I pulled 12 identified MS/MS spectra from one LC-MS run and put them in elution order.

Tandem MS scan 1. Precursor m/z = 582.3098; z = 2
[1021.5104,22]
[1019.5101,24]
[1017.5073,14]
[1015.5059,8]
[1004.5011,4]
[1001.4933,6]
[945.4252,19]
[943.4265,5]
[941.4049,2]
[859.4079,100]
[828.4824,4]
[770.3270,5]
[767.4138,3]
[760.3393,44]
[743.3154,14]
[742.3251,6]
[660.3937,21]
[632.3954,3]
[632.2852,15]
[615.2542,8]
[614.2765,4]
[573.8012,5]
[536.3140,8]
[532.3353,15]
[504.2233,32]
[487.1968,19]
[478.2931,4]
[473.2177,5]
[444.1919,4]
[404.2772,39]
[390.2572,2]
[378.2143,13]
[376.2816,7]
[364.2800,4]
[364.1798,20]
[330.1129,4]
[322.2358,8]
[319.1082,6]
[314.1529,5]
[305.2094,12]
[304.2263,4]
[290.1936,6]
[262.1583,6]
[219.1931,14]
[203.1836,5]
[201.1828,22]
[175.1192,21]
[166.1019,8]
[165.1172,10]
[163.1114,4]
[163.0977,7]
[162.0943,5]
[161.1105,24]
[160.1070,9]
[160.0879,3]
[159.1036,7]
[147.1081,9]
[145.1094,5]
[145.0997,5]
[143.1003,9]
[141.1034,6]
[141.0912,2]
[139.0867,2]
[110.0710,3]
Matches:
* [+304.2054]-VQQPAC[+58.0055]R: 0.90
Fragment assignments:
- 175.1192: y1
- 504.2233: y4
- 632.2852: y5
- 760.3393: y6
- 404.2772: b1
- 532.3353: b2
- 660.3937: b3
- 828.4824: b5
- 319.1082: y2-17
- 487.1968: y4-17
- 615.2542: y5-17
- 743.3154: y6-17
- 376.2816: a1
- 632.3954: a3
- 573.8012: parent-17(2+)
- 330.1129: PAC[+58.0055] internal
- 305.2094: cleaved tag

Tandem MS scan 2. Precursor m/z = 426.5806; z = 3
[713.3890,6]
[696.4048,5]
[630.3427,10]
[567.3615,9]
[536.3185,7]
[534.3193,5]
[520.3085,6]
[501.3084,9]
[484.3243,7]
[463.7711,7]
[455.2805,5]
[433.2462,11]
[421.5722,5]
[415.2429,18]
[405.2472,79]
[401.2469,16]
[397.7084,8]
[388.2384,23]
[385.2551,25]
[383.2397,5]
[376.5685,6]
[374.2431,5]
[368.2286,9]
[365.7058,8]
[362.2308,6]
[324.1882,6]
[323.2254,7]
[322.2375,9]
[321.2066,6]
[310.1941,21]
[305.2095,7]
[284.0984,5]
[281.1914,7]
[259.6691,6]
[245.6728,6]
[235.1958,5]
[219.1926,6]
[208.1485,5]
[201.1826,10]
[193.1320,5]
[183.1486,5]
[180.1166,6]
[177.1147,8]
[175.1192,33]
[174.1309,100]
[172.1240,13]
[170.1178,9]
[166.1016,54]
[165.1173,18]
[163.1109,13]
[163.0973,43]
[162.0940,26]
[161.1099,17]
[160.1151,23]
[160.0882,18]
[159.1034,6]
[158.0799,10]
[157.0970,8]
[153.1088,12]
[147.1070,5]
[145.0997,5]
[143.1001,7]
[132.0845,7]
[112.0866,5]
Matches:
* [iTRAQ8plex]-GREM[Oxidation]VPLR: 0.90
Molecular formula: C47[13C]7H96N17[15N]O15S | Mass error: -2.2 ppm | Share of listed intensity explained: 26% | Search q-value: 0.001 | Protein match: Vitamin K-dependent protein Z (PROZ, P00744) | Location: 266-273 | Species: Bos taurus
Fragment assignments:
- 175.1192: y1
- 385.2551: y3
- 193.1320: y3(2+)
- 484.3243: y4
- 362.2308: b1
- 259.6691: b2(2+)
- 324.1882: b3(2+)
- 397.7084: b4(2+)
- 368.2286: y3-17
- 567.3615: y5-64
- 696.4048: y6-64
- 501.3084: b2-17
- 630.3427: b3-17
- 405.2472: parent-64(3+)
- 112.0866: immonium R-17
- 305.2095: cleaved tag

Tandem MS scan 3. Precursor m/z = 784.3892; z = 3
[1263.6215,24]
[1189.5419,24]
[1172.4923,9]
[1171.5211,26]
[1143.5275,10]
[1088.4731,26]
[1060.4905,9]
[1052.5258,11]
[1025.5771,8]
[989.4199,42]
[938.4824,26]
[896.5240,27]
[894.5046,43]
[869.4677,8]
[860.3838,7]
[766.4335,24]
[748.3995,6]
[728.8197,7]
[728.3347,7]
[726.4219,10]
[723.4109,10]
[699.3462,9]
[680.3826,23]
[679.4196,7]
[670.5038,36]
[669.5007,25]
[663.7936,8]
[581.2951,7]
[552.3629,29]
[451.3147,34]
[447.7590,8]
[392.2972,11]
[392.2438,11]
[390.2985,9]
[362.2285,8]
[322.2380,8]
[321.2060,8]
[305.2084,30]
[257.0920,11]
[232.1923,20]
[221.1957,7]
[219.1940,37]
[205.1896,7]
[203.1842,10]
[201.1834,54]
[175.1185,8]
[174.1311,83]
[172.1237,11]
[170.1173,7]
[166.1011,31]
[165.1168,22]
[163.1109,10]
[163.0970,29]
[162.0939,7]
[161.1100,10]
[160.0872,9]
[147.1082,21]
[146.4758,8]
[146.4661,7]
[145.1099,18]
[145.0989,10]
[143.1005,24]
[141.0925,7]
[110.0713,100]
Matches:
* [+304.2054]-GSYSC[+58.0055]EVTHEGSTVTK[+304.2054]: 0.90
Fragment assignments:
- 451.3147: y1
- 552.3629: y2
- 896.5240: y6
- 1025.5771: y7
- 362.2285: b1
- 699.3462: b4
- 860.3838: b5
- 989.4199: b6
- 1088.4731: b7
- 1189.5419: b8
- 663.7936: b9(2+)
- 728.3347: b10(2+)
- 1171.5211: b8-18
- 1060.4905: a7
- 110.0713: immonium H
- 305.2084: cleaved tag

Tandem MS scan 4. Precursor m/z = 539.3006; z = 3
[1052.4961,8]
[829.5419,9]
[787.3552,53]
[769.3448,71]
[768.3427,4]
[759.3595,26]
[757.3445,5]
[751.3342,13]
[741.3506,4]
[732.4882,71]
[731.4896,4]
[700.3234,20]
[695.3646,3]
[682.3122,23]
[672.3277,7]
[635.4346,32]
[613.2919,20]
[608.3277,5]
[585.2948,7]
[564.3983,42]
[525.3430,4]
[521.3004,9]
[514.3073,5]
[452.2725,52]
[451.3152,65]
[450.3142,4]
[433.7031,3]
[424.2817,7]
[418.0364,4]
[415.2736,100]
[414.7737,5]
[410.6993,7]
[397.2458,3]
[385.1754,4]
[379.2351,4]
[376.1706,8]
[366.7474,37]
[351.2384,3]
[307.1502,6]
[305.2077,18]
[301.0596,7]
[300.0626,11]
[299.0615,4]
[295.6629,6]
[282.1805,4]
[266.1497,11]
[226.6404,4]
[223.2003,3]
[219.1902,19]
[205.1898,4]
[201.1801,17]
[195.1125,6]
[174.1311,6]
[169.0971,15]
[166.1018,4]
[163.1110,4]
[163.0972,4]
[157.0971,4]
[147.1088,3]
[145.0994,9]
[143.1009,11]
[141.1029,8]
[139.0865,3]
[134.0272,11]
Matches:
* [+304.2054]-FC[+58.0055]SSPPALK[+304.2054]: 0.90
Protein match: Complement component C7 (C7, Q29RQ1) | Location: 570-578 | Species: Bos taurus
Fragment assignments:
- 451.3152: y1
- 564.3983: y2
- 635.4346: y3
- 732.4882: y4
- 366.7474: y4(2+)
- 829.5419: y5
- 415.2736: y5(2+)
- 613.2919: b2
- 700.3234: b3
- 787.3552: b4
- 1052.4961: b7
- 682.3122: b3-18
- 769.3448: b4-18
- 424.2817: a1
- 585.2948: a2
- 672.3277: a3
- 759.3595: a4
- 141.1029: PA-28 internal
- 169.0971: PA internal
- 195.1125: PP internal
- 266.1497: PPA internal
- 282.1805: PAL internal

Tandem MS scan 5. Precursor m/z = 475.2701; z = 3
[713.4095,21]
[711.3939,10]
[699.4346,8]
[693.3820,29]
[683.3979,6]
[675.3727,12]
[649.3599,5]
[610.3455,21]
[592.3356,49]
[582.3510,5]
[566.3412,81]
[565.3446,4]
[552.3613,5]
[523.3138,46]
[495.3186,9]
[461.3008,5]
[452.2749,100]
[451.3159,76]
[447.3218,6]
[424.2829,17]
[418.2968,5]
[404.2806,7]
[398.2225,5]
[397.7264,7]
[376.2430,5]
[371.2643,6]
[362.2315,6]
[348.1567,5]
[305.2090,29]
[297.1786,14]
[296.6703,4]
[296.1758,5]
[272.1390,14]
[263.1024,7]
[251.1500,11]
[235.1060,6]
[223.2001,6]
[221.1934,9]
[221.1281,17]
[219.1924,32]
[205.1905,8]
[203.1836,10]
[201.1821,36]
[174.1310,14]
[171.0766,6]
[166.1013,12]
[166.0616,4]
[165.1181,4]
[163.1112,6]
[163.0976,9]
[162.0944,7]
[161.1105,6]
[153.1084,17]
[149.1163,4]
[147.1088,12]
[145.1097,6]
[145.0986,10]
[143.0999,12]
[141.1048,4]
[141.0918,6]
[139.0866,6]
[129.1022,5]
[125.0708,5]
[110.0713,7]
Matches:
* [iTRAQ8plex]-FASTFDK[iTRAQ8plex]: 0.99
Molecular formula: C52[13C]14H102N14[15N]2O18 | Mass error: -5.9 ppm | Share of listed intensity explained: 55% | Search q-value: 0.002 | Protein match: SERPINA10 protein (SERPINA10, A5PJ69) | Location: 283-289 | Species: Bos taurus
Fragment assignments:
- 451.3159: y1
- 566.3412: y2
- 713.4095: y3
- 452.2749: b1
- 523.3138: b2
- 610.3455: b3
- 711.3939: b4
- 592.3356: b3-18
- 693.3820: b4-18
- 424.2829: a1
- 495.3186: a2
- 582.3510: a3
- 683.3979: a4
- 235.1060: FD-28 internal
- 263.1024: FD internal
- 305.2090: cleaved tag

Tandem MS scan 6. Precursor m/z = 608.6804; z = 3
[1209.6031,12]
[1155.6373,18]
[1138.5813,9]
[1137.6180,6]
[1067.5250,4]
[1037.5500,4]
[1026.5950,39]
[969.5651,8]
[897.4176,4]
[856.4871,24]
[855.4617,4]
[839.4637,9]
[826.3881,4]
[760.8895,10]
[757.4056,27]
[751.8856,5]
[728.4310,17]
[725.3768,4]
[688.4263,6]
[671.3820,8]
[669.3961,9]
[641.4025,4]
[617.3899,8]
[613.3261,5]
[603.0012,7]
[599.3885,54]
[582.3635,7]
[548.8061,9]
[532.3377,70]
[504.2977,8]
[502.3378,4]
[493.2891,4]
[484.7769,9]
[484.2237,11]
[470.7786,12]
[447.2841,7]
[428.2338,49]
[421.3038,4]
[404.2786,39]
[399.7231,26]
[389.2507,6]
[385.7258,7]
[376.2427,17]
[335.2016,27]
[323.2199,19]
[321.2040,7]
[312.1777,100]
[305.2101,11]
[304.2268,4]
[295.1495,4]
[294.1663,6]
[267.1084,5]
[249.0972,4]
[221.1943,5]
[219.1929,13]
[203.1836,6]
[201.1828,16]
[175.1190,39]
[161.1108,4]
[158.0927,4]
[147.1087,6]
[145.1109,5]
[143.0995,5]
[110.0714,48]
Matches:
* [iTRAQ8plex]-VQHEGLQEPLTLR: 0.99
Molecular formula: C73[13C]7H134N23[15N]O24 | Mass error: -0.8 ppm | Share of listed intensity explained: 60% | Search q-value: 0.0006
Fragment assignments:
- 175.1190: y1
- 389.2507: y3
- 502.3378: y4
- 599.3885: y5
- 728.4310: y6
- 856.4871: y7
- 969.5651: y8
- 1026.5950: y9
- 1155.6373: y10
- 404.2786: b1
- 532.3377: b2
- 669.3961: b3
- 335.2016: b3(2+)
- 399.7231: b4(2+)
- 855.4617: b5
- 428.2338: b5(2+)
- 484.7769: b6(2+)
- 548.8061: b7(2+)
- 613.3261: b8(2+)
- 158.0927: y1-17
- 582.3635: y5-17
- 839.4637: y7-17
- 1137.6180: y10-18
- 641.4025: a3
- 603.0012: parent-17(3+)
- 249.0972: HE-18 internal
- 267.1084: HE internal
- 110.0714: immonium H
- 305.2101: cleaved tag

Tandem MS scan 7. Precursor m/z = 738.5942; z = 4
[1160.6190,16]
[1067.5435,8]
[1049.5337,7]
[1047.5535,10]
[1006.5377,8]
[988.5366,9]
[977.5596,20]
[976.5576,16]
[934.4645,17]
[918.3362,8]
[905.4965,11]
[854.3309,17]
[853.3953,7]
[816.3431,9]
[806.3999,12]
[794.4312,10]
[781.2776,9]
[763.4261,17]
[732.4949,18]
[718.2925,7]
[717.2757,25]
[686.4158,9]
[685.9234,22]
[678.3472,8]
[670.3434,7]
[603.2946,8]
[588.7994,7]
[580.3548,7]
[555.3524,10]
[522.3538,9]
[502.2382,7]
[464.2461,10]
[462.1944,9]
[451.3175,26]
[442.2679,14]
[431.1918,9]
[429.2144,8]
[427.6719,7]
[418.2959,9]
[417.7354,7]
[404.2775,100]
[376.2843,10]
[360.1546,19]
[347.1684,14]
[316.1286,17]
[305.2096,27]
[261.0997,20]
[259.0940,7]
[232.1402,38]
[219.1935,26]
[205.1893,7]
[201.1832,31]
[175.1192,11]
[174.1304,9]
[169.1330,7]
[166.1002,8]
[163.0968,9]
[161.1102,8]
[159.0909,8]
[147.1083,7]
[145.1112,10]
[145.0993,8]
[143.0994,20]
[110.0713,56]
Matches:
* [iTRAQ8plex]-VPFDAATLHTSTAM[Oxidation]AAQHGM[Oxidation]DDDGR: 0.90
Molecular formula: C115[13C]7H191N36[15N]O44S2 | Mass error: -0.5 ppm | Share of listed intensity explained: 41% | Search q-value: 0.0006 | Protein match: Gelsolin (GSN, Q3SX14) | Location: 369-393 | Species: Bos taurus
Fragment assignments:
- 175.1192: y1
- 232.1402: y2
- 347.1684: y3
- 462.1944: y4
- 781.2776: y7
- 918.3362: y8
- 404.2775: b1
- 763.4261: b4
- 905.4965: b6
- 1006.5377: b7
- 717.2757: y7-64
- 988.5366: b7-18
- 376.2843: a1
- 360.1546: PFD internal
- 431.1918: PFDA internal
- 110.0713: immonium H
- 305.2096: cleaved tag

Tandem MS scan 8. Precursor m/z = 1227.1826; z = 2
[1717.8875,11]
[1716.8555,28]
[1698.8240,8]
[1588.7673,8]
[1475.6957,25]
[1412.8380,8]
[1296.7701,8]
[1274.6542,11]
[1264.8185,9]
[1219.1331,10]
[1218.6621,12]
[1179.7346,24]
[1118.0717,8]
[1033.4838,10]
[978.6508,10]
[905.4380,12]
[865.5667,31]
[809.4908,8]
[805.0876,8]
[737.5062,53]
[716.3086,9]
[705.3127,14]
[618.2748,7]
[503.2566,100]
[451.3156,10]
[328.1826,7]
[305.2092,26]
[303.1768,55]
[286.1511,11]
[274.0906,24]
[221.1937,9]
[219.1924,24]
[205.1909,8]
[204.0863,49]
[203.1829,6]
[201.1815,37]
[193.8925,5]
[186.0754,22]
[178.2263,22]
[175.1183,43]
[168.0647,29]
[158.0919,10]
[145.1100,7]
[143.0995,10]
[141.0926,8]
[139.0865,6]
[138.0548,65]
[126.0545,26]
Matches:
* [iTRAQ8plex]-K[iTRAQ8plex]QISNLQQSISDAEQR: 0.99
Molecular formula: C89[13C]14H177N31[15N]2O35 | Mass error: +0.5 ppm | Share of listed intensity explained: 53% | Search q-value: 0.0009 | Protein match: Keratin, type II cytoskeletal 1 (KRT1, P04264) | Location: 417-432 | Species: Homo sapiens
Fragment assignments:
- 175.1183: y1
- 303.1768: y2
- 503.2566: y4
- 618.2748: y5
- 705.3127: y6
- 905.4380: y8
- 1033.4838: y9
- 1274.6542: y11
- 1475.6957: y13
- 1588.7673: y14
- 1716.8555: y15
- 737.5062: b1
- 865.5667: b2
- 978.6508: b3
- 1179.7346: b5
- 158.0919: y1-17
- 286.1511: y2-17
- 1698.8240: y15-18
- 809.4908: b9-18(2+)
- 1218.6621: parent-17(2+)
- 305.2092: cleaved tag

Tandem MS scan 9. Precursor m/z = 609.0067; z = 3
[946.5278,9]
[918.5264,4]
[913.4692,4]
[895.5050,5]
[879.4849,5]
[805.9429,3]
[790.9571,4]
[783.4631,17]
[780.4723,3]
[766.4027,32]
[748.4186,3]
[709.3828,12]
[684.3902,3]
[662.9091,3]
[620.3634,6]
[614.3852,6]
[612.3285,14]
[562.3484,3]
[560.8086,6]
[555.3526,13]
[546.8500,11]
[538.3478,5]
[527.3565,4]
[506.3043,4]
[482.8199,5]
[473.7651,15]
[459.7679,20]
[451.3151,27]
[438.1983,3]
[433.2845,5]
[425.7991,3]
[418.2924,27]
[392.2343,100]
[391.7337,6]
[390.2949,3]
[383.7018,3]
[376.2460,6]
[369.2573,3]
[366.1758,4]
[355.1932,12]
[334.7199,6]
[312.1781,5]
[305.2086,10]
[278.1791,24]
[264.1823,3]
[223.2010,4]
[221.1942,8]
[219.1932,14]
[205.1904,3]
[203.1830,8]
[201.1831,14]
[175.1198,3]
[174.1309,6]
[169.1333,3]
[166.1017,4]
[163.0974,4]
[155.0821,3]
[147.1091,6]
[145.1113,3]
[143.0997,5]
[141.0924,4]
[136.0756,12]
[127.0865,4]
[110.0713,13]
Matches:
* [+304.2054]-LHLDYIGPC[+58.0055]K[+304.2054]: 0.90
Protein match: SPARC (SPARC, P13213) | Location: 141-150 | Species: Bos taurus
Fragment assignments:
- 451.3151: y1
- 612.3285: y2
- 709.3828: y3
- 355.1932: y3(2+)
- 766.4027: y4
- 383.7018: y4(2+)
- 879.4849: y5
- 418.2924: b1
- 555.3526: b2
- 278.1791: b2(2+)
- 334.7199: b3(2+)
- 783.4631: b4
- 392.2343: b4(2+)
- 946.5278: b5
- 473.7651: b5(2+)
- 390.2949: a1
- 527.3565: a2
- 918.5264: a5
- 127.0865: GP-28 internal
- 155.0821: GP internal
- 366.1758: HLD internal
- 110.0713: immonium H
- 136.0756: immonium Y
- 305.2086: cleaved tag

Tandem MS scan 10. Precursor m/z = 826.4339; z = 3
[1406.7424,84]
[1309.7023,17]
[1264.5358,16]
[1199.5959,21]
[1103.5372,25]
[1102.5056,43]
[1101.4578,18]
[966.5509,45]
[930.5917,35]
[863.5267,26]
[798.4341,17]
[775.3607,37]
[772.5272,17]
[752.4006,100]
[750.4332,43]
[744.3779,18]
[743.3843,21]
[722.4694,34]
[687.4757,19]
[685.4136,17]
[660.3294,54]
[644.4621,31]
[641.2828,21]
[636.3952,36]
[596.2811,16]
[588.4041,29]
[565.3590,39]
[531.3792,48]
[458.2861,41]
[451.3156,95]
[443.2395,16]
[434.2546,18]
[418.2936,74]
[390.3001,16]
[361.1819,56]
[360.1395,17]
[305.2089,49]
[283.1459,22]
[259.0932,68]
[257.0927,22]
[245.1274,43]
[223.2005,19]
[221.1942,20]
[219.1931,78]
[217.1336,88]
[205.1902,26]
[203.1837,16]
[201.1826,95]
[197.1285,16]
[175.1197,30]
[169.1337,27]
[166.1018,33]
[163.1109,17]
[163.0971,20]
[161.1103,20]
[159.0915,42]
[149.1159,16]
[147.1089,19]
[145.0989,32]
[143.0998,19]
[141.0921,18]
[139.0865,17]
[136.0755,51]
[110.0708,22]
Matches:
* [iTRAQ8plex]-ILLQGTPVAQM[Oxidation]TEDAIDGER: 0.90
Molecular formula: C98[13C]7H177N28[15N]O37S | Mass error: +0.5 ppm | Share of listed intensity explained: 18% | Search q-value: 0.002 | Protein match: Complement C3 (C3, Q2UVX4) | Location: 979-998 | Species: Bos taurus
Fragment assignments:
- 175.1197: y1
- 361.1819: y3
- 660.3294: y6
- 775.3607: y7
- 418.2936: b1
- 531.3792: b2
- 644.4621: b3
- 772.5272: b4
- 930.5917: b6
- 390.3001: a1

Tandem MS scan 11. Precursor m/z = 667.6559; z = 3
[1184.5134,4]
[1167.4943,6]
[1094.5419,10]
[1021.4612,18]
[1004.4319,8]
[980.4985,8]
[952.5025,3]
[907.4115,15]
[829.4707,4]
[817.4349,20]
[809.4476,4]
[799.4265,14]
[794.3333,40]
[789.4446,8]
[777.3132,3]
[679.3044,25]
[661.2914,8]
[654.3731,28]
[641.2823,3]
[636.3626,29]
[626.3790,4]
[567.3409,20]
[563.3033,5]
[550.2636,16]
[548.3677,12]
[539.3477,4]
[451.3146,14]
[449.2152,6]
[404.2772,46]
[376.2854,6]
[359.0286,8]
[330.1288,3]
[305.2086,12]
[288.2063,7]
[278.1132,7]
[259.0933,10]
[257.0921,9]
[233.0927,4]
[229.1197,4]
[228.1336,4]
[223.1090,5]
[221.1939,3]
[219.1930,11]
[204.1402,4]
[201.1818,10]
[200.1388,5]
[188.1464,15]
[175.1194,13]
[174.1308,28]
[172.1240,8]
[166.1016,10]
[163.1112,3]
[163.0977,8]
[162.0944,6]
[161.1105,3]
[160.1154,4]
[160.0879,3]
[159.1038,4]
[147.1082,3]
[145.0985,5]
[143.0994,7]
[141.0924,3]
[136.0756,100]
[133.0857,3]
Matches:
* [+304.2054]-VYSYYNLDETC[+58.0055]IR: 0.90
Protein match: Complement C3 (C3, Q2UVX4) | Location: 1477-1489 | Species: Bos taurus
Fragment assignments:
- 175.1194: y1
- 288.2063: y2
- 449.2152: y3
- 550.2636: y4
- 679.3044: y5
- 794.3333: y6
- 907.4115: y7
- 1021.4612: y8
- 1184.5134: y9
- 404.2772: b1
- 567.3409: b2
- 654.3731: b3
- 817.4349: b4
- 980.4985: b5
- 1094.5419: b6
- 661.2914: y5-18
- 777.3132: y6-17
- 1004.4319: y8-17
- 1167.4943: y9-17
- 636.3626: b3-18
- 799.4265: b4-18
- 376.2854: a1
- 539.3477: a2
- 626.3790: a3
- 789.4446: a4
- 952.5025: a5
- 200.1388: NL-28 internal
- 228.1336: NL internal
- 278.1132: YN internal
- 136.0756: immonium Y
- 305.2086: cleaved tag

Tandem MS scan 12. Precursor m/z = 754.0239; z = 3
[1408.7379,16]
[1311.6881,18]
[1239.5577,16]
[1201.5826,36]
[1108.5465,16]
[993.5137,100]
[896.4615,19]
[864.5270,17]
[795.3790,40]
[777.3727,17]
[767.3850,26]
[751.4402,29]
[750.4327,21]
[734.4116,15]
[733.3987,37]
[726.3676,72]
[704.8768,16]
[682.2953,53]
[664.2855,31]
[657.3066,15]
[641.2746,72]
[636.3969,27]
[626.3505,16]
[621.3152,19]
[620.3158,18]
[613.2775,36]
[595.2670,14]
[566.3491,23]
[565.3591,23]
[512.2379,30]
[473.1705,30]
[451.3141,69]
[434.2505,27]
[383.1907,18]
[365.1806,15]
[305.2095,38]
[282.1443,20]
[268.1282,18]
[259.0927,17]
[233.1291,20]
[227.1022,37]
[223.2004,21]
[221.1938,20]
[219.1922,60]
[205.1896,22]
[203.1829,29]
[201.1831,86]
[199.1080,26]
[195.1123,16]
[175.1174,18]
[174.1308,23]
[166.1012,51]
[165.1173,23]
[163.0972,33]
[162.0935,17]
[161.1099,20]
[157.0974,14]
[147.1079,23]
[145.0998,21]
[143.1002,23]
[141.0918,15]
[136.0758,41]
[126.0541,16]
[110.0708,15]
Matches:
* [+304.2054]-EC[+58.0055]SIPEMDPYLNAYPR: 0.90
Fragment assignments:
- 175.1174: y1
- 620.3158: y5
- 733.3987: y6
- 896.4615: y7
- 993.5137: y8
- 1108.5465: y9
- 434.2505: b1
- 595.2670: b2
- 682.2953: b3
- 795.3790: b4
- 664.2855: b3-18
- 777.3727: b4-18
- 767.3850: a4
- 473.1705: PEMD internal
- 136.0758: immonium Y
- 305.2095: cleaved tag

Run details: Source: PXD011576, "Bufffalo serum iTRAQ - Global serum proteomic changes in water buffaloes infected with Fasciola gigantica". The biological material was derived from Bos taurus. The study examines how infection with the liver fluke Fasciola gigantica changes the serum proteome of water buffaloes, in search of diagnostic biomarkers. Infected and mock-infected buffaloes were sampled at 3, 42 and 70 days post-infection, and pooled serum samples were compared by iTRAQ 8-plex labelling. Selected proteins were then validated by PRM. Serum depleted of abundant proteins (ProteoMiner), trypsin digested, iTRAQ 8-plex labelled, pooled, high-pH reversed-phase fractionated; nanoLC C18 on Orbitrap Fusion Lumos, positive DDA. Conditions of this sample: material: serum; extract: abundant protein depletion (ProteoMiner), tryptic peptides. Digested with trypsin. Fragmented by HCD.